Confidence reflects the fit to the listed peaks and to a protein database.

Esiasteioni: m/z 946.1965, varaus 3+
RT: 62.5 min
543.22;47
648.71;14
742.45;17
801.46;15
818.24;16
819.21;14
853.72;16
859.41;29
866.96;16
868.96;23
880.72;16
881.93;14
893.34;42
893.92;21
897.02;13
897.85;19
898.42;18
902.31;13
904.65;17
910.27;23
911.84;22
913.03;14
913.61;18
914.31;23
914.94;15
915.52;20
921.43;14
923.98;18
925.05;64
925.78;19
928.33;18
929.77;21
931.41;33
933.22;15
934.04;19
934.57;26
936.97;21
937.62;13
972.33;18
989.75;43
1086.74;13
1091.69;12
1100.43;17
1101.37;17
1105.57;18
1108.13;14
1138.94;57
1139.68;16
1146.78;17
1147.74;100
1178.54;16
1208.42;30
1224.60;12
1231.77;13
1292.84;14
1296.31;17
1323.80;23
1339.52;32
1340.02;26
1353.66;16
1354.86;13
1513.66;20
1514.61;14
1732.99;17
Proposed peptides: {"[TMT6plex]-PTDK[TMT6plex]PNLVC[Carbamidomethyl]GPVQIC[Carbamidomethyl]WHK[TMT6plex]": "secure, 99%"}
PTMs: a TMT 6/10/11-plex tag on the N-terminus, a TMT 6/10/11-plex tag on K4, carbamidomethylation on C9, carbamidomethylation on C15 and a TMT 6/10/11-plex tag on K18
Formula: C119[13C]12H209N30[15N]3O32S2
Precursor error: +6.3 ppm
Matched intensity: 29%
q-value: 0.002
Order taken from the database: P1-D3, K4-L7, G10-V12, C15-K18
Fragment assignments:
  543.22 b3
  742.45 b9++
  859.41 y4
  868.96 b12++
  923.98 b13-H2O++
  933.22 b13++
  972.33 y5
  989.75 b14++
  1100.43 y6
  1147.74 y15++
  1224.60 b7
  1323.80 b8
  1353.66 y9
  1513.66 y10
  1514.61 y10 M+1

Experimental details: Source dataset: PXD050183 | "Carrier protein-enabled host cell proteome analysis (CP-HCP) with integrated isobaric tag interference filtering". Material from Escherichia coli was analysed. Sample conditions: strain: DH5-alpha; material: cell lysate digest; medium: LB broth. The peptides result from digestion with trypsin. Instrument used: Orbitrap Fusion. Fragmentation used: CID. Fragment m/z values are accurate only to about 0.5.